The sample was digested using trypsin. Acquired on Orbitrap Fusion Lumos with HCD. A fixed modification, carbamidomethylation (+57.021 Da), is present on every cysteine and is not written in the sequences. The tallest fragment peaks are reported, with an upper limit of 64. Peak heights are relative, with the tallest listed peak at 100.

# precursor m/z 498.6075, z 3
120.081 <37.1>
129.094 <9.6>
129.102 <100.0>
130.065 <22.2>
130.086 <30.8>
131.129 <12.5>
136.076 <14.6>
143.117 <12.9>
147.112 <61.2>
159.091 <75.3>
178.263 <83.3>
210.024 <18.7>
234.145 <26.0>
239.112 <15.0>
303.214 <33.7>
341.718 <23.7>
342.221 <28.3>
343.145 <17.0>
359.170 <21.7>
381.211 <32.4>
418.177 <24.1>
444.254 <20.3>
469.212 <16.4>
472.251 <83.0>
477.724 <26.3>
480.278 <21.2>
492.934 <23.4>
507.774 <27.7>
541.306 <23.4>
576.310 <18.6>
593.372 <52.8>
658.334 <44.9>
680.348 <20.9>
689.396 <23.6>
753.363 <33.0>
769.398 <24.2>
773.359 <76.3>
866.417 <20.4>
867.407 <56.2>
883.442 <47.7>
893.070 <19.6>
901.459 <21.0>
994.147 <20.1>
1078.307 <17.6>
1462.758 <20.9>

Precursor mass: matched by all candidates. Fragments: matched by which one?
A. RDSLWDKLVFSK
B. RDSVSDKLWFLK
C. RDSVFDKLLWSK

A fits best. Matched ions (b and y): 11 for A, 3 for B and 3 for C.

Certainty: almost certain, 99%
Fragment assignments: y1-H2O at 129.102; b4 at 472.251; b6 at 773.359; imm. W at 159.091; y1 at 147.112; y5 at 593.372; b7-H2O at 883.442; b5 at 658.334; imm. F at 120.081; y3 at 381.211; y1-NH3 at 130.086; b8++ at 507.774; y2 at 234.145; p-NH3+++ at 492.934; b3 at 359.170; y4 at 480.278; b7 at 901.459; a4 at 444.254